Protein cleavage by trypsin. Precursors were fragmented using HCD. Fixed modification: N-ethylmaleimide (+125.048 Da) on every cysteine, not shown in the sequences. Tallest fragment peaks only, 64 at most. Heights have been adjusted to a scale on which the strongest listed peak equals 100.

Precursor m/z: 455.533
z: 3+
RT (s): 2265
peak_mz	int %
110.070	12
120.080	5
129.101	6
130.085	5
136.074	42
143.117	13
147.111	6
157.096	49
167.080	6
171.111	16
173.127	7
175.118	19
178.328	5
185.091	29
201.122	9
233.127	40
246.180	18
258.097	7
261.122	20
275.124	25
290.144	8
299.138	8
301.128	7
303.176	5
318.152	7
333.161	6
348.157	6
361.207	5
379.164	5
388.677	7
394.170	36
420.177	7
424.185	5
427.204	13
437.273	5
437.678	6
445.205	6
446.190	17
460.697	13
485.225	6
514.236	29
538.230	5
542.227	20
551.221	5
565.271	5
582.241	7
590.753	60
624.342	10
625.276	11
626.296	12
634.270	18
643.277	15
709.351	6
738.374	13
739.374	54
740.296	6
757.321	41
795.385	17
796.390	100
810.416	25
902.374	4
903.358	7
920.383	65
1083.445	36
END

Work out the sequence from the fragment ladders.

The precursor's neutral mass is 1363.577 Da, given m/z 455.533 and charge 3+.

y series | from C-terminus | start H2O + H+ (19.018):
y1 175.118: +156.100 = R
y2 290.144: +115.026 = D
y3 427.204: +137.060 = H
y4 514.236: +87.032 = S
y5 643.277: +129.041 = E
y6 757.321: +114.044 = N
y7 920.383: +163.062 = Y
y8 1083.445: +163.062 = Y
The whole peptide (MH+) lies 281.14 above the last y ion, matching a gap, left open

b series | from N-terminus | start H+ (1.007):
b2 185.091: +184.084 = a gap consistent with P + S
b4 445.205: +260.114 = a gap consistent with L/I + M(+15.99), or P + Y

Joining the ladders at b 185.091 and y 1083.445: 97.06 = P

Together the steps give <184.084>PYYNESHDR, with each open stretch written as its mass.

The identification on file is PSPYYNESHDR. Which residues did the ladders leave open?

184.084 = PS (calculated 184.085)
The peptide's calculated mass is 1363.579 Da.

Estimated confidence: very strong
Peak labels:
ion	m/z
y7	920.383
y9^2+	590.753
a2	157.096
immonium Y	136.074
y6	757.321
int. PY-CO	233.127
y8	1083.445
y9^3+	394.170
b2	185.091
y4	514.236
y8^2+	542.227
int. PY	261.122
y1	175.118
y10^2+	634.270
y5	643.277
y7^2+	460.697
y3	427.204
immonium H	110.070
y2	290.144
y7-NH3	903.358
y9-NH3^2+	582.241
b2-H2O	167.080
int. SPY	348.157
y6-NH3	740.296
b4	445.205
y6^2+	379.164
b9^2+	538.230
int. PYY	424.185
y7-H2O	902.374